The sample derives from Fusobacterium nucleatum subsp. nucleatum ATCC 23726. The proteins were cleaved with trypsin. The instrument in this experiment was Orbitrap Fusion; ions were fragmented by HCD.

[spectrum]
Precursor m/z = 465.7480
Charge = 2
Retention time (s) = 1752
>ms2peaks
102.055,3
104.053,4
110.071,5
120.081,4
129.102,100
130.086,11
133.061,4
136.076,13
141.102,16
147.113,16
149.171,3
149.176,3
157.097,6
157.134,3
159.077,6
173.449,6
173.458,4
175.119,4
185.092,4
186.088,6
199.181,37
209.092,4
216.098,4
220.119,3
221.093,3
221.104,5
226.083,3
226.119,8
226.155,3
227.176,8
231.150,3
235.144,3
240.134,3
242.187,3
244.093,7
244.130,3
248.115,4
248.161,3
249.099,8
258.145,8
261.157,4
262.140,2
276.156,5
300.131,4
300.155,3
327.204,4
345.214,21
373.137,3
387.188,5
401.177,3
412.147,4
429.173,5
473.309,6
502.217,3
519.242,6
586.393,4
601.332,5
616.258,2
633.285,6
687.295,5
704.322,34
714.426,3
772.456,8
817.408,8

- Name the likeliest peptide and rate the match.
  LLANNEEK
Certainty: confident, 99%

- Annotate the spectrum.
  imm E	102.055
y1-H2O	129.102
y1-NH3	130.086
y1	147.113
a2	199.181
b2	227.176
y2-H2O	258.145
y2	276.156
internal ANN	300.131
internal NEE	373.137
y3-H2O	387.188
internal ANNE	429.173
y4-NH3	502.217
y4	519.242
y5-NH3	616.258
y5	633.285
y6-NH3	687.295
y6	704.322
y7	817.408

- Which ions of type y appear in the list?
  y1, y2, y4, y5, y6 and y7.

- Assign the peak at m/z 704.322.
  At m/z 704.322 the ion is y6, which denotes the last 6 residues (ANNEEK), charge 1+.

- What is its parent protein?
  Chromosome partition protein Smc (smc, D5RCG8), residues 440 to 447.

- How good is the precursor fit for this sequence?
  Taking 465.7482 as the calculated m/z, the error equals -0.4 ppm.